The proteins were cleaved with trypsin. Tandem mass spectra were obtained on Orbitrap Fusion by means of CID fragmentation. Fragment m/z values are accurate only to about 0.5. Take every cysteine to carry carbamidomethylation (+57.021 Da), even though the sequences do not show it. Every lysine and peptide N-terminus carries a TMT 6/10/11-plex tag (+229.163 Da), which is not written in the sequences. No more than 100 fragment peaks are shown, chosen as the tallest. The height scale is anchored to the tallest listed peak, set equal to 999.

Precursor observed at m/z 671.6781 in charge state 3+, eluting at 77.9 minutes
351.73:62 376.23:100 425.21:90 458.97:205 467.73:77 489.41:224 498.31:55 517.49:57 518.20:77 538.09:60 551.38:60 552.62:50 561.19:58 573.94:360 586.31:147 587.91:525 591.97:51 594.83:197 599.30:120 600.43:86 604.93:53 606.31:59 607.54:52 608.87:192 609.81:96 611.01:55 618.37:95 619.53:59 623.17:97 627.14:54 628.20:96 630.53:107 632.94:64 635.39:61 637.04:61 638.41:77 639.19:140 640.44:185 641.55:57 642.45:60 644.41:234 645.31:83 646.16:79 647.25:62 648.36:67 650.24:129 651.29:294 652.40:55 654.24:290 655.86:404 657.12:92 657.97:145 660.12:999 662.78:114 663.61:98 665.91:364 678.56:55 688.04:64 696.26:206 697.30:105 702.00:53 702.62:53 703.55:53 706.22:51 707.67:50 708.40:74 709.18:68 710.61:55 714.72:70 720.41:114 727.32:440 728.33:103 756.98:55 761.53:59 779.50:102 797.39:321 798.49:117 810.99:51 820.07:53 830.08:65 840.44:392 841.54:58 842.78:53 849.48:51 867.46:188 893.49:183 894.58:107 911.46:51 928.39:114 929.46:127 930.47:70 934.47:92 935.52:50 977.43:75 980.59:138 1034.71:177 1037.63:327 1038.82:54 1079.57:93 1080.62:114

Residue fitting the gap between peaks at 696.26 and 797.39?
For a gap of 101.13, the match is threonine (T), with residue mass 101.05.

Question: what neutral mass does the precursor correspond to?
In daltons, 2012.012, from (m/z − 1.00728) × 3.

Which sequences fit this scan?
VYWTNWHTGTISYR
Assignment confidence: 0.99

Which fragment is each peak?
425.21 [y_3] | 467.73 [y_8++] | 608.87 [b_7++ or y_10-H2O++] | 639.19 [y_5] | 650.24 [a_3 or b_8-H2O++] | 665.91 [p-H2O+++] | 696.26 [y_6] | 697.30 [y_6 M+1] | 779.50 [b_4] | 797.39 [y_7] | 798.49 [y_7 M+1] | 893.49 [b_5] | 894.58 [b_5 M+1] | 934.47 [y_8] | 935.52 [y_8 M+1] | 1079.57 [b_6]

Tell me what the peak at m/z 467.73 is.
m/z 467.73 = y_8++; the last 8 residues (HTGTISYR), charge 2+.

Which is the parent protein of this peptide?
Prolow-density lipoprotein receptor-related protein 1 (LRP1, Q07954), residues 3914 to 3927.

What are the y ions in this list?
y3, y5, y6, y7 and y8.

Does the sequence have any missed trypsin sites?
There are none.